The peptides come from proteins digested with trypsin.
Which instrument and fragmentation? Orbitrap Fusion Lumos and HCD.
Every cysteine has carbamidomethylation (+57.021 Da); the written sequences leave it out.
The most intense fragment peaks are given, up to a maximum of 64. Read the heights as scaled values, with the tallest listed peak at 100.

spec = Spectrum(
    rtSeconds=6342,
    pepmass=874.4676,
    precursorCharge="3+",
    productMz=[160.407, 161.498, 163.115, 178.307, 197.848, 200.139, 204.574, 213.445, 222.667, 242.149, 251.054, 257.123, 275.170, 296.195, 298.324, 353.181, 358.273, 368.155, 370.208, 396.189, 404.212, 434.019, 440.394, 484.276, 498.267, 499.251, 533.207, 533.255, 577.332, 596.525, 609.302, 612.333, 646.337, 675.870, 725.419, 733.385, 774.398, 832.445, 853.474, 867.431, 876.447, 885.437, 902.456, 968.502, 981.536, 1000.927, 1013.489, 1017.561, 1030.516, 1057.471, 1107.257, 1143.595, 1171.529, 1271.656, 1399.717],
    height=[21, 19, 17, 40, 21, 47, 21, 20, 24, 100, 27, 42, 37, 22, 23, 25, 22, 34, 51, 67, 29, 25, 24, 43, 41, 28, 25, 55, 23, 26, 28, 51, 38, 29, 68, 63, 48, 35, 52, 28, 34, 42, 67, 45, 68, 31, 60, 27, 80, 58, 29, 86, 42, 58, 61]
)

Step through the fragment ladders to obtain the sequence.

With a charge of 3+, the precursor at m/z 874.4676 amounts to 2620.381 Da as a neutral molecule.

y-ion series, C-terminus onward, starting at 19.018 (water plus a proton):
y2 275.170: +256.152 = a gap, perhaps K + Q
y3 404.212: +129.042 = E
y4 533.255: +129.043 = E
y5 646.337: +113.082 = L/I
y6 774.398: +128.061 = Q
y7 902.456: +128.058 = Q
y8 1030.516: +128.060 = Q
y9 1143.595: +113.079 = L/I
y10 1271.656: +128.061 = Q
y11 1399.717: +128.061 = Q
Delta (MH+ - last y): 1221.67 = residues not identified by this step

b fragments, read from the N-terminus, starting with one proton (1.007):
b2 242.149: +241.142 = a gap, perhaps L/I + Q
b4 484.276: +242.127 = a gap, perhaps E + L/I, or K + N
b5 612.333: +128.057 = Q
b6 725.419: +113.086 = L/I
b7 853.474: +128.055 = Q
b8 981.536: +128.062 = Q

b 981.536 plus y 1399.717 differs from the neutral mass plus two protons by 241.14 = a gap, perhaps L/I + Q

These steps get as far as {241.142}{242.127}QLQQ{241.14}QQLQQQLEE{256.152}, leaving the gaps open. L stands for leucine or isoleucine, which have the same mass.

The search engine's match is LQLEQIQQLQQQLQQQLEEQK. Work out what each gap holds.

241.142 = LQ (calculated 241.143)
242.127 = LE (calculated 242.127)
241.14 = LQ (calculated 241.143)
256.152 = QK (calculated 256.154)
The whole peptide comes to 2620.382 Da, against 2620.381 measured.

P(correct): 0.99
Peak annotations:
242.149 → b2
257.123 → int(QQ)
275.170 → y2
370.208 → int(QIQ)
404.212 → y3
484.276 → b4
498.267 → int(QIQQ)
499.251 → int(QLEQ)
533.255 → y4
612.333 → b5
646.337 → y5
725.419 → b6
774.398 → y6
853.474 → b7
876.447 → y14-17^2
885.437 → y7-17
902.456 → y7
981.536 → b8
1013.489 → y8-17
1030.516 → y8
1143.595 → y9
1271.656 → y10
1399.717 → y11